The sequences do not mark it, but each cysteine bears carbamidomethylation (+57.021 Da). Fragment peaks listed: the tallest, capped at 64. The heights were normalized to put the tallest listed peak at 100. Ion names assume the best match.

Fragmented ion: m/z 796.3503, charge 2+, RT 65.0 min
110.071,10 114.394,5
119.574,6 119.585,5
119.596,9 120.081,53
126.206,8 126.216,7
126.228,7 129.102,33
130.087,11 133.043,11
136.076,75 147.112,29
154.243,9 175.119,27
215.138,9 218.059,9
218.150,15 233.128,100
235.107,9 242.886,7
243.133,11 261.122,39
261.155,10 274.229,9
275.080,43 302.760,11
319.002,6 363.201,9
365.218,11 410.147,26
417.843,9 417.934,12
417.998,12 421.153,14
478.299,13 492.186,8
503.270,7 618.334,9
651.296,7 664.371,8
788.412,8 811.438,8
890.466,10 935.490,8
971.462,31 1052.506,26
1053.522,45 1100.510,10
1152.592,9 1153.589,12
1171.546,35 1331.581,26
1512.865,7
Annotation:
147.112: y1 +K
218.150: y2 +A
365.218: y3 +F
478.299: y4 +L
664.371: y6 +GE
811.438: y7 +F
971.462: y8 +C
1100.510: y9 +E
1171.546: y10 +A
1331.581: y11 +C
261.122: b2 +PY
421.153: b3 +C
492.186: b4 +A
129.102: y1-H2O
130.087: y1-NH3
233.128: a2
215.138: int. EL-CO
243.133: int. EL
120.081: imm. F
133.043: imm. C(cam)
136.076: imm. Y
Candidates:
1) PYCAECFGELFAK (prob. 0.99)
Theoretical neutral mass: 1590.6847 Da; Cleavages seen: 10 of 12; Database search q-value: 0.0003; Protein: Limpet, isoform J (Lmpt, M9MRX0); Taxon: Drosophila melanogaster; Precursor neutral mass: 1590.686 Da; Stretches of unproven order: P1-Y2, G8-E9

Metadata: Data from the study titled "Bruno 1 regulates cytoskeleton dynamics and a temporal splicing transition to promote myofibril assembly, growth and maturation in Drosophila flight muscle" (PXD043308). Organism of origin: Drosophila melanogaster. Protease used: trypsin. The instrument in this experiment was Q Exactive HF; ions were fragmented by HCD.